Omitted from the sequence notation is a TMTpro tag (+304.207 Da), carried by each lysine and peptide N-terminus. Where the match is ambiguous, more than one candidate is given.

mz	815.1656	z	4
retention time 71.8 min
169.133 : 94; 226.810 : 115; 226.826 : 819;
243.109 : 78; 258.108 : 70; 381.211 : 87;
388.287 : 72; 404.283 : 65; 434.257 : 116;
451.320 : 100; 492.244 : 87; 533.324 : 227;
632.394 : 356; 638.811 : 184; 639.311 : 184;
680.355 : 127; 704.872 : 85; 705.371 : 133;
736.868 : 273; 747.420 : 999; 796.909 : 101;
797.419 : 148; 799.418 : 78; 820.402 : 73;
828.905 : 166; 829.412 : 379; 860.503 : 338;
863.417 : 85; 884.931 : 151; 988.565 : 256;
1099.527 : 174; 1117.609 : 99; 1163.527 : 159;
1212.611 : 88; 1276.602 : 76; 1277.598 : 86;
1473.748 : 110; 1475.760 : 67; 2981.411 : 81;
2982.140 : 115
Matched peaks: internal NQ (243.109) | internal QE (258.108) | internal PSPV (381.211) | b1 (434.257) | b2 (533.324) | b3 (632.394) | y11^2 (638.811) | y11^2 iso1 (639.311) | y13-64^2 (704.872) | y13-64^2 iso1 (705.371) | y13^2 (736.868) | b4 (747.420) | y15-64^2 (796.909) | y7-64 (799.418) | y15-17^2 (820.402) | y15^2 (828.905) | b5 (860.503) | y7 (863.417) | b6 (988.565) | y10-64 (1099.527) | b7 (1117.609) | y10 (1163.527) | y11-64 (1212.611) | y11 (1276.602) | y11 iso1 (1277.598)
Putative peptide: EVVDLQENQIEPSPVLGNEHAM(ox)SFVR
Certainty: 0.90
Modified residues: oxidation on M22; Molecular formula: C135[13C]7H226N36[15N]2O47S; Error: -0.8 ppm; Share of listed intensity explained: 64%; Backbone bonds with an ion: 12 of 25; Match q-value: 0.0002; From protein: Response regulator (B9G79_02140, A0A1Z3N4Y8); Species: Bdellovibrio bacteriovorus; Precursor neutral mass: 3256.633 Da; Residues whose order the peaks leave open: N8-E11, P12-S13, P14-V15, G17-E19, H20-R26

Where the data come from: The sample material stems from Bdellovibrio bacteriovorus HD100. Conditions of this sample: strain: HD100 and K-12 MG1655; material: cell pellet; genotype: wild type; medium: Ca/HEPES buffer. The digesting enzyme was trypsin. The mass spectrometer was Orbitrap Fusion Lumos.